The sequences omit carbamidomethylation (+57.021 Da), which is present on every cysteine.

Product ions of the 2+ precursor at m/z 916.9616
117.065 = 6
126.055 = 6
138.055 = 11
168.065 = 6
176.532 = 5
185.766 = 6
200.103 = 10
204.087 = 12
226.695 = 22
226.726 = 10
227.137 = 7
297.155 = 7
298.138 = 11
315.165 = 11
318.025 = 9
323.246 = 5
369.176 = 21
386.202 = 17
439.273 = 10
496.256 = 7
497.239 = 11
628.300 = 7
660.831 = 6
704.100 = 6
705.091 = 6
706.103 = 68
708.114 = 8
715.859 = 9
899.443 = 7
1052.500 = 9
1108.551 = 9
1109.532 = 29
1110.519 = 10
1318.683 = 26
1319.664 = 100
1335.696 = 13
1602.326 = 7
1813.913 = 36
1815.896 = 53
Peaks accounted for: y9 1052.500, y10 +G 1109.532, y12 +PL 1319.664, b3 +QSV 315.165, b4 +A 386.202, y13-NH3^2 715.859, b3-H2O 297.155, b3-NH3 298.138, b4-NH3 369.176, b5-H2O 496.256, b5-NH3 497.239
Likeliest peptide: QSVAQPLGPEN(+0.98)LHGEQK
Match confidence: 70%
Other possibilities: QSVAQPLGPENLHGEQ(+0.98)K (10%); other (20%)
Too few site-determining ions to place the modification firmly.

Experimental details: The material is from Homo sapiens. Experimental condition: material: cell lysate immunoprecipitate; genotype: USP20-Flag overexpression; treatment: anti-Flag (USP20-Flag) pull-down. Protein digestion was performed with trypsin. Instrument of acquisition: Orbitrap Exploris 480. The peak lists were processed by MaxQuant, which moves fragments of known charge to their 1+ m/z.